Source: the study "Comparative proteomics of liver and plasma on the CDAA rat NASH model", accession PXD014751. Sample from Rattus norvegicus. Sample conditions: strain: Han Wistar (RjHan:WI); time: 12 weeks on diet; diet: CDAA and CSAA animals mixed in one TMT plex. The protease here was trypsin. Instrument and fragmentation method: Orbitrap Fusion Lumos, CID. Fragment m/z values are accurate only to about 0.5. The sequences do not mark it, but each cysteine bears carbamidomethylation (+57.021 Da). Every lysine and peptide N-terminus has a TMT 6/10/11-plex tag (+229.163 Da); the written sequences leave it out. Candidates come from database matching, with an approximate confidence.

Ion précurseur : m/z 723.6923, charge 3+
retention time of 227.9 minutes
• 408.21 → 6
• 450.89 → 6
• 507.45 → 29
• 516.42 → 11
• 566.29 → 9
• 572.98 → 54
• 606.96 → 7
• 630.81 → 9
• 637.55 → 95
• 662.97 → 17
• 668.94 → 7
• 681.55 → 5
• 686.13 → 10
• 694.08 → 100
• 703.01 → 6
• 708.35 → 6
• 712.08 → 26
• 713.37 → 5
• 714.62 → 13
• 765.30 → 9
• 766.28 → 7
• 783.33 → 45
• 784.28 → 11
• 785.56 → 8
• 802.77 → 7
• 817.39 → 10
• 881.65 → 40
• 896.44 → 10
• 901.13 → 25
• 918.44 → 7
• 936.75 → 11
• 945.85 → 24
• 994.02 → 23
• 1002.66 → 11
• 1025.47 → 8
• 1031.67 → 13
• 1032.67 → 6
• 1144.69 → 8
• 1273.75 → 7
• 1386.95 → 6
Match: GTSNEVTLLELGCGTGANF
Assignment confidence: 0.90
Lower-ranked matches: none
Chemical formula: C89[13C]4H150N23[15N]O33S
Calculated monoisotopic mass: 2168.0622 Da
Precursor mass error: -3.3 ppm
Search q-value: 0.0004
Protein match: Thiol S-methyltransferase TMT1B (Tmt1b, Q562C4)
Measured neutral mass: 2168.055 Da
Specificity: one end was not made by the enzyme
Labelled peaks:
m/z 408.21: y(4)
m/z 516.42: b(8)++
m/z 566.29: y(6)
m/z 572.98: b(9)++
m/z 637.55: b(10)++
m/z 694.08: b(11)++
m/z 708.35: y(7)-H2O
m/z 713.37: b(12)-H2O++
m/z 765.30: y(8)-H2O
m/z 783.33: y(8)
m/z 784.28: y(8) M+1
m/z 802.77: b(13)++
m/z 817.39: b(6)
m/z 881.65: b(15)++
m/z 896.44: y(9)
m/z 901.13: b(16)-H2O++
m/z 918.44: b(7)
m/z 936.75: b(17)-H2O++
m/z 945.85: b(17)++
m/z 1002.66: b(18)++
m/z 1025.47: y(10)
m/z 1031.67: b(8)
m/z 1032.67: b(8) M+1
m/z 1144.69: b(9)
m/z 1273.75: b(10)
m/z 1386.95: b(11)